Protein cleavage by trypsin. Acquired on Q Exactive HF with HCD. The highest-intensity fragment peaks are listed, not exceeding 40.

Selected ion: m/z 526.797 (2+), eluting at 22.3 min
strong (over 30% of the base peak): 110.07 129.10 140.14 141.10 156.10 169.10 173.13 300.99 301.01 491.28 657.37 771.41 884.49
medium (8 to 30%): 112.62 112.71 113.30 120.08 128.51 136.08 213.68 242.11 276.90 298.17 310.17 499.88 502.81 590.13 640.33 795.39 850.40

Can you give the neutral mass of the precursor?
Evaluating 2 × (m/z − 1.00728) gives 1051.579 Da.

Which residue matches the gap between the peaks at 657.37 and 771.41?
A difference of 114.04 is observed; it matches asparagine (N), residue mass 114.04.

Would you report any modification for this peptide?
Yes, list lactylation on K6.

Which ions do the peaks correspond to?
657.37 y5 | 771.41 y6 | 884.49 y7 | 491.28 y8++ | 169.10 b2 | 141.10 a2

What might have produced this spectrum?
APLNPK(lac)ANR
Match confidence: fairly high